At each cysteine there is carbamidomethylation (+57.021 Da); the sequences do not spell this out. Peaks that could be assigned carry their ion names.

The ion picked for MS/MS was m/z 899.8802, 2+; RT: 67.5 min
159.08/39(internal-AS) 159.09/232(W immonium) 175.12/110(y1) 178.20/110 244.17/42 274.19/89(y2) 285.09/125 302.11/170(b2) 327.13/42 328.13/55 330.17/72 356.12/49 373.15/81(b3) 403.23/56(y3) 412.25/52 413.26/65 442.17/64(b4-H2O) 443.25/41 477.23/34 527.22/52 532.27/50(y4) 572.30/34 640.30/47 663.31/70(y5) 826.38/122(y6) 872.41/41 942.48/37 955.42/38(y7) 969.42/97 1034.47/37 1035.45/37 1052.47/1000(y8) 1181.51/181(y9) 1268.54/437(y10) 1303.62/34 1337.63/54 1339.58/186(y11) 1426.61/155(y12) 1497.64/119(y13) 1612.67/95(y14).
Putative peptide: WDASASEPEYMEEVR
Posterior probability: 99%
Could also be: none
Chemical formula: C77H111N19O29S | Precursor mass error: -3.2 ppm | Intensity explained: 74% | Bond coverage: 14 of 14 | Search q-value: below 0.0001 | Source protein: Mitofusin-2 (MFN2, O95140) | Species: Homo sapiens | Order not fixed by the main ion series: none

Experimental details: The sample comes from Homo sapiens. Conditions of this sample: material: retinal pigment epithelium, organelle-enriched fraction; clinical group: early AMD (Minnesota Grading System stage 2). Enzymatic digestion was performed using trypsin. Tandem mass spectra were obtained on Orbitrap Fusion Lumos.